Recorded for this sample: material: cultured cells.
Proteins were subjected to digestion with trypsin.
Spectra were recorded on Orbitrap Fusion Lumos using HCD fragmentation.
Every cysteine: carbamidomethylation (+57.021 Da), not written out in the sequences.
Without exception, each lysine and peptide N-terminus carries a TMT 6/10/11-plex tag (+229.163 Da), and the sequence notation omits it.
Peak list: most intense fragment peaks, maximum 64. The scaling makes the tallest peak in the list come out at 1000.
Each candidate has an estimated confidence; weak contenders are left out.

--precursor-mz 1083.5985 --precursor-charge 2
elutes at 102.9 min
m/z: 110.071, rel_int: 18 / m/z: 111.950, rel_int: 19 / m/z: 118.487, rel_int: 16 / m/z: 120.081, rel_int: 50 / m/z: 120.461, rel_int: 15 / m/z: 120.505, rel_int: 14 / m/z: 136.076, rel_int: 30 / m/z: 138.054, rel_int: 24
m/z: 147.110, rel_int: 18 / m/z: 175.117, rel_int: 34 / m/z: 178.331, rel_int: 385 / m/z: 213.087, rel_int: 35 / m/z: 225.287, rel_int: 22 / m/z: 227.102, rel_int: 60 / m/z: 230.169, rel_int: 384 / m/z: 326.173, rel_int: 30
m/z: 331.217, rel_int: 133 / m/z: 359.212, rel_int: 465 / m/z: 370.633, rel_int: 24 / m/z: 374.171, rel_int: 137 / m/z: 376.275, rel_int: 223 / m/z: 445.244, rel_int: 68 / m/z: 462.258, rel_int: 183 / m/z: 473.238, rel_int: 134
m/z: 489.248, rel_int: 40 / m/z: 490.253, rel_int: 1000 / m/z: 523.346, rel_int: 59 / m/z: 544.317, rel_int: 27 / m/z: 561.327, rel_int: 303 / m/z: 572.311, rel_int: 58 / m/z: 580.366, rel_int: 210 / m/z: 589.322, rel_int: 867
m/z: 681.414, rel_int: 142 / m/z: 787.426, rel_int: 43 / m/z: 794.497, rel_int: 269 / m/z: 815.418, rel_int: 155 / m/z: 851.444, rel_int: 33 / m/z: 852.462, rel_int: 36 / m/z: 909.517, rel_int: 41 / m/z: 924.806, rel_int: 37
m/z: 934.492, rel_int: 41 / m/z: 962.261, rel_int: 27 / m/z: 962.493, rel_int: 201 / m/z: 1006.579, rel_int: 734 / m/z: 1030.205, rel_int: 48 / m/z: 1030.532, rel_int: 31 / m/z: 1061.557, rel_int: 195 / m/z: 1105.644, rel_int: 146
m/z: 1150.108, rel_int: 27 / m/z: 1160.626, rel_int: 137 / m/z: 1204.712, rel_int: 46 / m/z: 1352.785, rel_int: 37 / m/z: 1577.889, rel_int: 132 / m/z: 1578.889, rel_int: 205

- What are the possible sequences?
  EMVPEFVVPDLTGFK
Conf.: 0.99

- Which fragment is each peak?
  120.081 immonium F
213.087 int PD
227.102 int PE
230.169 intact tag
326.173 int VPE
331.217 a1
359.212 b1
374.171 int PEF
376.275 y1
462.258 a2
473.238 int VPEF
490.253 b2
523.346 y2
544.317 y8-H2O²⁺
561.327 a3
572.311 int PEFVV
580.366 y3
589.322 b3
681.414 y4
787.426 a5
794.497 y5
815.418 b5
909.517 y6
934.492 a6
962.493 b6
1006.579 y7
1061.557 b7
1105.644 y8
1160.626 b8
1204.712 y9
1577.889 y12
1578.889 y12 iso1

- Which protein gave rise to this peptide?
  Large ribosomal subunit protein mL41 (MRPL41, Q8IXM3), residues 55 to 69.

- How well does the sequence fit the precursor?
  Against the calculated m/z of 1083.5997, the error is -1.1 ppm.

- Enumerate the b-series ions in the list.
  b1, b2, b3, b5, b6, b7 and b8.

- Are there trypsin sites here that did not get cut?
  No missed sites.